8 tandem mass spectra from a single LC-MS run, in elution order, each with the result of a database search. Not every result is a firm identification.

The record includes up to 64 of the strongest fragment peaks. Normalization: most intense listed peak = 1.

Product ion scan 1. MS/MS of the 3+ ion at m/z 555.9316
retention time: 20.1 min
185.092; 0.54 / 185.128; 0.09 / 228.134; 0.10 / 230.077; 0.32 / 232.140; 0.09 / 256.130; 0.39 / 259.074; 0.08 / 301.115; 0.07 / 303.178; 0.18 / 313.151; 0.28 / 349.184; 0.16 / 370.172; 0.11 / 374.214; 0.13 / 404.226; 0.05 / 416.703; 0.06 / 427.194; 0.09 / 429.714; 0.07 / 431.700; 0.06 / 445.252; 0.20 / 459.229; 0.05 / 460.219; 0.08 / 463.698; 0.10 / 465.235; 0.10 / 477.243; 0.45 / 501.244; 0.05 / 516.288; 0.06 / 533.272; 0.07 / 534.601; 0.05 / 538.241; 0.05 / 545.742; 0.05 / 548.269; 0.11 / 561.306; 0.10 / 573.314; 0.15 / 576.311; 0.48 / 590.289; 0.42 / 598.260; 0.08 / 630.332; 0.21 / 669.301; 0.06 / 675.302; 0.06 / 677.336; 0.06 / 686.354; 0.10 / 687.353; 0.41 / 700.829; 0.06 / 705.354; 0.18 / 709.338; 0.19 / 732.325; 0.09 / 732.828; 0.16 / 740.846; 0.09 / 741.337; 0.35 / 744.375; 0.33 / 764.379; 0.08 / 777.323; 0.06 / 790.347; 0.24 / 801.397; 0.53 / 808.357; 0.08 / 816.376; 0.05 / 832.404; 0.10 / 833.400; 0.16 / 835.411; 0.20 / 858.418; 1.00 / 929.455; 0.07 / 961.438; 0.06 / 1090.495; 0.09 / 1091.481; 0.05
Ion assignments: 185.128 -> b2 | 349.184 -> y3 | 459.229 -> y4-H2O | 460.219 -> y4-NH3 | 477.243 -> y4 | 534.601 -> precursor-CH4SO³⁺ | 545.742 -> b9²⁺ | 576.311 -> y5 | 686.354 -> b6 | 687.353 -> y6-H2O | 705.354 -> y6 | 709.338 -> y12-CH4SO²⁺ | 732.325 -> y12-H2O²⁺ | 732.828 -> y12-NH3²⁺ | 741.337 -> y12²⁺ | 816.376 -> y7-NH3 | 833.400 -> y7 | 961.438 -> b8 | 1090.495 -> b9 | 1091.481 -> y9-H2O
Assignment: ALSRQ[Deamidated]EM[Oxidation]QEVQSSR (prob. 45%); ALSRQEM[Oxidation]Q[Deamidated]EVQSSR (prob. 30%)
The fragments leave the site open.
Observed mass: 1664.773 Da

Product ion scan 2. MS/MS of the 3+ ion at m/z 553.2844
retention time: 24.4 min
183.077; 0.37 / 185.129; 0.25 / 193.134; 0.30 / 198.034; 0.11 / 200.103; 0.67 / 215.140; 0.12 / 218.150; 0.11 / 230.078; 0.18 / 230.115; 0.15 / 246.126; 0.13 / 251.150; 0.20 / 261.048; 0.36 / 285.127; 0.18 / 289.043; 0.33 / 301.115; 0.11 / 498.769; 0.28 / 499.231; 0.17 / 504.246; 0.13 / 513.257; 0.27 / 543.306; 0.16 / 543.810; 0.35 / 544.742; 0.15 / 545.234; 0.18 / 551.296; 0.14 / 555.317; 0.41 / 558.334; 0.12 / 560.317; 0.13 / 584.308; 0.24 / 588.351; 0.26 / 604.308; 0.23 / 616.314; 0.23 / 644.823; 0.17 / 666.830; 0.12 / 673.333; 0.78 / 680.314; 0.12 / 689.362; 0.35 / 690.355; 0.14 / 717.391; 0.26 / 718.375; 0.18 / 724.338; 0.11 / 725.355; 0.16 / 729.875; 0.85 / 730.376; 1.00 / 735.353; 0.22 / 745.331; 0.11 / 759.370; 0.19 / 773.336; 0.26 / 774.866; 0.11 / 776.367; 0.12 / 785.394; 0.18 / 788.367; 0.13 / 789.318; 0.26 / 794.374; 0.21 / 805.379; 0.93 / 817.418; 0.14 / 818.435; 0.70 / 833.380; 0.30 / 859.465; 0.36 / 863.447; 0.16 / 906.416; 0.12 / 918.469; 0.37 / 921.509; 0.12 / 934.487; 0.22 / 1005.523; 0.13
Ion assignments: 183.077 -> b2-NH3 | 200.103 -> b2 | 218.150 -> y2 | 584.308 -> int PEAAKS | 616.314 -> y12²⁺ | 644.823 -> y13²⁺ | 673.333 -> y14²⁺ | 729.875 -> y15²⁺ | 730.376 -> y15²⁺+i | 735.353 -> y7 | 785.394 -> y16-NH3²⁺ | 863.447 -> y8 | 934.487 -> y9 | 1005.523 -> y10
Assignment: AQLGGPEAAKSDE[Methyl]TAAK (prob. 75%); AQLGGPEAAKSD[Methyl]ETAAK (prob. 10%)
The fragments leave the site open.
Taxon: Homo sapiens; Observed mass: 1656.831 Da

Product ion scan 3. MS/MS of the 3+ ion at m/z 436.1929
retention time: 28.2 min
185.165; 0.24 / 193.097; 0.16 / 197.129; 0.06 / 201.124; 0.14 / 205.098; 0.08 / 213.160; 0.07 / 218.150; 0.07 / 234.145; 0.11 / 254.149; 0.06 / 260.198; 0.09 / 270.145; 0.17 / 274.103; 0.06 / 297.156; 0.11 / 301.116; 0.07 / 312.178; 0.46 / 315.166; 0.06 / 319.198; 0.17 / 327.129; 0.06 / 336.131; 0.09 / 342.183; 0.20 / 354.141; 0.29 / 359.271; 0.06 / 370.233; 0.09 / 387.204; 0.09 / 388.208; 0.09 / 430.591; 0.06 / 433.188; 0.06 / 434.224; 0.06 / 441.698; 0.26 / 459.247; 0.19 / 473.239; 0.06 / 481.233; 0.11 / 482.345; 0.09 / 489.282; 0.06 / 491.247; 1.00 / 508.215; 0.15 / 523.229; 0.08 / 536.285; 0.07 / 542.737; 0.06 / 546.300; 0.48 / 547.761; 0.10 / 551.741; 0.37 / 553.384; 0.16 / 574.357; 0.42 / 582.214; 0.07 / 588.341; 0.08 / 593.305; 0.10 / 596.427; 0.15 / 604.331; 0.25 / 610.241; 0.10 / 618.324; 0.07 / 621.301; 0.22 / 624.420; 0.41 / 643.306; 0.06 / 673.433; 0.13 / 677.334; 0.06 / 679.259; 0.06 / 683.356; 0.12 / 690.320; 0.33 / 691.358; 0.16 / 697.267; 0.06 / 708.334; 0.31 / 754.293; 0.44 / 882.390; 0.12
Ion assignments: 205.098 -> b2 | 312.178 -> y2 | 433.188 -> y7-NH3²⁺ | 441.698 -> y7²⁺ | 459.247 -> y3 | 523.229 -> y8²⁺ | 542.737 -> y9-H2O²⁺ | 551.741 -> y9²⁺ | 610.241 -> y4 | 679.259 -> y5-H2O | 697.267 -> y5 | 754.293 -> y6 | 882.390 -> y7
Assignment: GFGYKGSC[Trioxidation]FHR (prob. 90%)
PTMs: trioxidation on C8; Elemental formula: C57H79N17O17S; Cleavages seen: 8 of 10; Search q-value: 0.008; Taxon: Homo sapiens; Observed mass: 1305.557 Da; Residues the ladder does not order: G1-F2, H10-R11

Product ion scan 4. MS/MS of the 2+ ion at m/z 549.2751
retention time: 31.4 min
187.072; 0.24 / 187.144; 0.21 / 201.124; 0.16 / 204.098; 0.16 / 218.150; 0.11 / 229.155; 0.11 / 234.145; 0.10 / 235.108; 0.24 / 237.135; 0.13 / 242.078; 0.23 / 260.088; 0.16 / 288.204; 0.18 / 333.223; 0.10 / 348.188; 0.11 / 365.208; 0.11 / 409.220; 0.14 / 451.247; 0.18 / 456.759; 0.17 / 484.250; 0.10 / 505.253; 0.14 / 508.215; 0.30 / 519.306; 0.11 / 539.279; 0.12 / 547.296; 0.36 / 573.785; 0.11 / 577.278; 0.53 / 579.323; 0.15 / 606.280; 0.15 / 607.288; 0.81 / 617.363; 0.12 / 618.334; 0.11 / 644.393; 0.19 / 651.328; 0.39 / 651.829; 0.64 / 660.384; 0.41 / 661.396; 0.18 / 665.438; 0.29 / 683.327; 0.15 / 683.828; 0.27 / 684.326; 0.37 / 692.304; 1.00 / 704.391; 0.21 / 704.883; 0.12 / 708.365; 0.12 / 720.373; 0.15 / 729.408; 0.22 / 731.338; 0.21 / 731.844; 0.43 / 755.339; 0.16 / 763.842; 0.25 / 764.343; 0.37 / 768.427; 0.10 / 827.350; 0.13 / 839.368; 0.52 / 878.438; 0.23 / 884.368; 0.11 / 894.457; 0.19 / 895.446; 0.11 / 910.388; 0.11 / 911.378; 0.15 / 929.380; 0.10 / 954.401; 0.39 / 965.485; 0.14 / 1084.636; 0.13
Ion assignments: 187.072 -> y2-NH3 | 204.098 -> y2 | 237.135 -> b2 | 365.208 -> b8-H2O²⁺ | 519.306 -> a6 | 547.296 -> b6 | 660.384 -> b7 | 729.408 -> b8-H2O | 894.457 -> b9 | 965.485 -> b10
Assignment: HVGPGVLSM[Oxidation]AN (prob. 75%)
Observed mass: 1096.536 Da

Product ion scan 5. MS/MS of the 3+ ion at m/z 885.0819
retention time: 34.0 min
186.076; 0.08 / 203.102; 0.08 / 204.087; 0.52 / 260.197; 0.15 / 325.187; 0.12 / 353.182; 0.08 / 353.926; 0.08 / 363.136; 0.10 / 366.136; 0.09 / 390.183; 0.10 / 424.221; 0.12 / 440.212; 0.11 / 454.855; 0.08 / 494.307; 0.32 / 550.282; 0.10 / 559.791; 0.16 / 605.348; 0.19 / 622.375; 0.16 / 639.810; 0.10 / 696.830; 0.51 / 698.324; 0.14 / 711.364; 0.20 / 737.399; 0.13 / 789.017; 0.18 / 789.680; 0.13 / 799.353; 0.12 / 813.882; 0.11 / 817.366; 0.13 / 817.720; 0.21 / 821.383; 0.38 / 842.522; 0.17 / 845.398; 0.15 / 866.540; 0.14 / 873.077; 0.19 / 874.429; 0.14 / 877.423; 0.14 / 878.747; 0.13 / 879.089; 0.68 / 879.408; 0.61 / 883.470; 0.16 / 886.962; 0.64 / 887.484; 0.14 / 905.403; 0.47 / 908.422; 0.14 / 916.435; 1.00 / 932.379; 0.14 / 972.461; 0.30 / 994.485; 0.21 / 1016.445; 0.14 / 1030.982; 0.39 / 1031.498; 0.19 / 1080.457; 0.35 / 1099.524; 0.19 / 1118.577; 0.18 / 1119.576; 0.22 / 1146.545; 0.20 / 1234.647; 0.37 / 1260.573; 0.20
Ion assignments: 203.102 -> b2 | 260.197 -> y2 | 325.187 -> int PNL | 363.136 -> b3 | 390.183 -> int C[Carbamidomethyl]TK | 440.212 -> int PNLD | 494.307 -> y4 | 559.791 -> y9²⁺ | 605.348 -> y5-NH3 | 622.375 -> y5 | 639.810 -> y10²⁺ | 696.830 -> y11²⁺ | 737.399 -> y6 | 821.383 -> b7 | 878.747 -> precursor-H2O³⁺ | 879.089 -> precursor-NH3³⁺ | 916.435 -> y15²⁺ | 1030.982 -> y17²⁺ | 1118.577 -> y9 | 1119.576 -> y9+i | 1260.573 -> b11
Assignment: TTC[Carbamidomethyl]TKTQPNLDNC[Carbamidomethyl]PFHDQPHLK as its M+1 isotope (prob. 99%)
PTMs: carbamidomethylation on C3 and carbamidomethylation on C13; Elemental formula: C112H174N34O37S2; Cleavages seen: 11 of 21; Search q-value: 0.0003; Taxon: Homo sapiens; Observed mass: 2652.224 Da (M+1 peak); Residues the ladder does not order: T4-K5, T6-Q7, P8-D11, P14-H16, P19-H20, L21-K22

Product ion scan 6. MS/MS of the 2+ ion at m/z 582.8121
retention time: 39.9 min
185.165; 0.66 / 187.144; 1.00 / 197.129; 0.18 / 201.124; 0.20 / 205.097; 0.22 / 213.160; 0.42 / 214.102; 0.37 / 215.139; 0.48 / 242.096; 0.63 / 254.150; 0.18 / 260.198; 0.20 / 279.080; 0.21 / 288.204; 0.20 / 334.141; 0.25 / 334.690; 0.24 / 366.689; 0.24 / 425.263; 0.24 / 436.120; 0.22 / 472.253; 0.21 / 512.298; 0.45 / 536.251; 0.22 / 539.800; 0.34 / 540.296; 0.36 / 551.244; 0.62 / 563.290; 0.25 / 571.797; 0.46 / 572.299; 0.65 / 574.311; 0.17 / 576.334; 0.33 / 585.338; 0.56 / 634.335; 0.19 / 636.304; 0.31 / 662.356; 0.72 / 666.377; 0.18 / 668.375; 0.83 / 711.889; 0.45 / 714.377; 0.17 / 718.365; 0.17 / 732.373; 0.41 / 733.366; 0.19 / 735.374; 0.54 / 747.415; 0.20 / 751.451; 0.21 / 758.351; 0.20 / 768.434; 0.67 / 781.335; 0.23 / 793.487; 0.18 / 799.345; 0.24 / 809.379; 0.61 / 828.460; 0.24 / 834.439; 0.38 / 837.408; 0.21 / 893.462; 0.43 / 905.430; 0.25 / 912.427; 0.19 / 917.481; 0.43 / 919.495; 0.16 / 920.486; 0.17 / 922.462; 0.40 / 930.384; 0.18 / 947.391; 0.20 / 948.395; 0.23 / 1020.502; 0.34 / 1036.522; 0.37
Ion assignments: 254.150 -> b2-H2O | 260.198 -> y2 | 758.351 -> b6 | 893.462 -> y7 | 905.430 -> b7 | 1036.522 -> y8
Assignment: KE[Methyl]LEEDFIK (prob. 40%)
Observed mass: 1163.610 Da

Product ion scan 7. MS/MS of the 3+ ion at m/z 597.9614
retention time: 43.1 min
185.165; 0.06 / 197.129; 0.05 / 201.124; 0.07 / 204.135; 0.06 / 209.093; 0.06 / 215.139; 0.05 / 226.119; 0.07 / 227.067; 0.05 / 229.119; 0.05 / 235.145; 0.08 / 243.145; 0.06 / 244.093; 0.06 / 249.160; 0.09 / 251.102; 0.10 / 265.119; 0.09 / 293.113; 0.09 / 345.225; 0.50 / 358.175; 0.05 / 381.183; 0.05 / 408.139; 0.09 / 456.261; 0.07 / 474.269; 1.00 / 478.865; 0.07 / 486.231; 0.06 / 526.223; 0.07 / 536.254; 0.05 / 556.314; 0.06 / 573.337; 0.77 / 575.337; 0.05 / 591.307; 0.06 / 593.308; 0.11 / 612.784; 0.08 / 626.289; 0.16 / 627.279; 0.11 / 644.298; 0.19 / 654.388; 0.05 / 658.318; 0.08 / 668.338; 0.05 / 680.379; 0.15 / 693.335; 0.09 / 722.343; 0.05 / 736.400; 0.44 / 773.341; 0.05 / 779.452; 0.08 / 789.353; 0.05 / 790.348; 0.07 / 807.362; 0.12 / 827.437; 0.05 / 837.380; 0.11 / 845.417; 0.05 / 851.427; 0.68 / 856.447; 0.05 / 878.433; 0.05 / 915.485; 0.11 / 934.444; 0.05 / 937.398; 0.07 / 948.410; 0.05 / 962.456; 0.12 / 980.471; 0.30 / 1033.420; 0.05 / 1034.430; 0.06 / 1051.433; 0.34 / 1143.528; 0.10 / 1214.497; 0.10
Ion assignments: 197.129 -> b2 | 204.135 -> y2 | 680.379 -> b6 | 722.343 -> y6 | 827.437 -> b7 | 837.380 -> y7 | 948.410 -> y8-NH3
Assignment: VPLQQNFQDNQFQ[Deamidated]GK (prob. 25%); VPLQQNFQDN[Deamidated]QFQGK (prob. 25%); VPLQQNFQDNQ[Deamidated]FQGK (prob. 20%)
The fragments leave the site open.
Observed mass: 1790.862 Da

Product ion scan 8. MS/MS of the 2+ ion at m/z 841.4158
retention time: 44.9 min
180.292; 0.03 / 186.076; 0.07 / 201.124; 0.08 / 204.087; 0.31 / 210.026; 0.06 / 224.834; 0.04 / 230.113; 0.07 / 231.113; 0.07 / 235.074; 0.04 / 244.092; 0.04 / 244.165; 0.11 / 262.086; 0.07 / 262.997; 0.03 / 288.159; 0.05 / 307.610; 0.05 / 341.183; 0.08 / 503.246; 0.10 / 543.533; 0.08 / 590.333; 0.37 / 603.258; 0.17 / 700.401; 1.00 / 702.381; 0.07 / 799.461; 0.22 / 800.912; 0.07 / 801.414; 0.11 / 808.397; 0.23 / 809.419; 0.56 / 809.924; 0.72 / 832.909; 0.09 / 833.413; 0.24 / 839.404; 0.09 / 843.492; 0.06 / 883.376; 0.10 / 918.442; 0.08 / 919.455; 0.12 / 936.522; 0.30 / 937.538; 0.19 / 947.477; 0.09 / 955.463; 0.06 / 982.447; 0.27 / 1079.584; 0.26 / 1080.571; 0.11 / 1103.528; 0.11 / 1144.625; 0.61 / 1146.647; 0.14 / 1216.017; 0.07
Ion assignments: 262.086 -> b2 | 603.258 -> b5 | 700.401 -> y6 | 702.381 -> y12-NH3²⁺ | 799.461 -> y7 | 809.419 -> precursor-CH4SO²⁺ | 809.924 -> precursor-CH4SO²⁺+i | 832.909 -> precursor-NH3²⁺ | 883.376 -> b7 | 918.442 -> b8-CH4SO | 936.522 -> y8 | 982.447 -> b8 | 1079.584 -> y9
Assignment: NM[Oxidation]QNVE[Methyl]HVPLSLDR (prob. 40%)
Observed mass: 1680.817 Da

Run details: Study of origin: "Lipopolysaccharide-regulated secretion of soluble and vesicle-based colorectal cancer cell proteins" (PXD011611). Species sampled: Homo sapiens. Experimental condition: health: colorectal cancer. The sample was digested using trypsin. Fragmentation: HCD; instrument: Q Exactive.